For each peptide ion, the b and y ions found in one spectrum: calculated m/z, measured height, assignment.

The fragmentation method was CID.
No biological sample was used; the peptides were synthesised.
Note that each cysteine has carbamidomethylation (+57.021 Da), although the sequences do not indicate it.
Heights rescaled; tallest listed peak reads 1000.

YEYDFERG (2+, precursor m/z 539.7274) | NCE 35
786.342 | 1000 [y6]
293.113 | 470 [b2]
623.278 | 180 [y5]
508.251 | 170 [y4]
502.211 | 90 [b7²⁺]
456.177 | 60 [b3]
361.183 | 50 [y3]
571.203 | 50 [b4]
915.384 | 40 [y7]
393.674 | 30 [y6²⁺]
232.140 | 20 [y2]
458.196 | 20 [y7²⁺]
718.272 | 20 [b5]
847.314 | 10 [b6]

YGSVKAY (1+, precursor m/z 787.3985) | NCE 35
606.325 | 1000 [b6]
535.287 | 270 [b5]
381.213 | 170 [y3]
407.193 | 170 [b4]
308.124 | 60 [b3]
480.282 | 40 [y4]
567.314 | 30 [y5]
624.335 | 30 [y6]

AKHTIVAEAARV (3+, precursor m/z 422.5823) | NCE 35
616.341 | 1000 [y6]
545.304 | 980 [y5]
416.262 | 750 [y4]
361.221 | 560 [b7²⁺]
325.703 | 550 [b6²⁺]
345.224 | 470 [y3]
551.330 | 320 [b5]
461.261 | 270 [b9²⁺]
358.208 | 260 [y7²⁺]
650.398 | 250 [b6]
715.410 | 230 [y7]
308.674 | 210 [y6²⁺]
533.804 | 190 [y10²⁺]
276.169 | 170 [b5²⁺]
438.246 | 100 [b4]
721.436 | 100 [b7]
274.187 | 90 [y2]
173.116 | 70 [y3²⁺]
574.830 | 70 [b11²⁺]
597.851 | 60 [y11²⁺]
200.139 | 40 [b2]
273.156 | 40 [y5²⁺]
208.634 | 30 [y4²⁺]
337.198 | 30 [b3]
850.478 | 20 [b8]
425.743 | 10 [b8²⁺]
496.780 | 10 [b10²⁺]

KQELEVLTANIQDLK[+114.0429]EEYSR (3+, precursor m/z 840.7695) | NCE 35
683.299 | 1000 [y5]
925.437 | 670 [y6]
1153.548 | 660 [y8]
1281.607 | 580 [y9]
554.257 | 460 [y4]
1196.603 | 450 [y19²⁺]
727.398 | 400 [b6]
1012.567 | 380 [b9]
1126.610 | 360 [b10]
425.214 | 350 [y3]
684.380 | 320 [b12²⁺]
620.351 | 300 [b11²⁺]
1038.521 | 290 [y7]
941.530 | 260 [b8]
1239.694 | 230 [b11]
628.330 | 220 [b5]
519.764 | 210 [y7²⁺]
897.455 | 200 [y14²⁺]
1048.547 | 190 [b17²⁺]
471.269 | 180 [b8²⁺]
754.871 | 170 [y11²⁺]
790.389 | 170 [y12²⁺]
919.505 | 170 [b15²⁺]
697.849 | 160 [y10²⁺]
1068.053 | 160 [y17²⁺]
798.436 | 130 [b14²⁺]
499.287 | 120 [b4]
741.894 | 120 [b13²⁺]
463.222 | 110 [y6²⁺]
641.307 | 110 [y9²⁺]
1011.511 | 110 [y16²⁺]
1367.753 | 100 [b12]
563.809 | 90 [b10²⁺]
577.278 | 90 [y8²⁺]
1482.780 | 90 [b13]
1508.734 | 90 [y11]
262.151 | 80 [y2]
946.989 | 80 [y15²⁺]
1394.691 | 80 [y10]
984.026 | 70 [b16²⁺]
1132.574 | 70 [y18²⁺]
1173.595 | 70 [b19²⁺]
1130.079 | 60 [b18²⁺]
1595.864 | 50 [b14]
386.203 | 40 [b3]
1579.771 | 40 [y12]
342.153 | 30 [y5²⁺]
1680.819 | 30 [y13]
257.161 | 20 [b2]
314.669 | 10 [b5²⁺]
420.745 | 10 [b7²⁺]
506.787 | 10 [b9²⁺]

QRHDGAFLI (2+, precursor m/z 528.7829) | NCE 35
463.292 | 1000 [y4]
520.313 | 760 [y5]
406.694 | 500 [b7²⁺]
812.380 | 120 [b7]
392.254 | 90 [y3]
245.186 | 60 [y2]
665.311 | 60 [b6]
333.159 | 30 [b6²⁺]
537.253 | 30 [b4]
772.399 | 30 [y7]
285.167 | 20 [b2]
422.226 | 20 [b3]
925.464 | 20 [b8]

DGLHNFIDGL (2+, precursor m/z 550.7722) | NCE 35
797.394 | 1000 [b7]
912.421 | 530 [b8]
485.225 | 370 [b9²⁺]
304.150 | 270 [y3]
969.442 | 260 [b9]
684.310 | 240 [b6]
286.140 | 200 [b3]
399.201 | 170 [b7²⁺]
189.123 | 140 [y2]
456.714 | 100 [b8²⁺]
417.234 | 80 [y4]
678.346 | 80 [y6]
493.259 | 70 [y9²⁺]
423.199 | 50 [b4]
537.242 | 30 [b5]
173.056 | 20 [b2]
464.748 | 20 [y8²⁺]
564.303 | 20 [y5]
269.124 | 10 [b5²⁺]
815.405 | 10 [y7]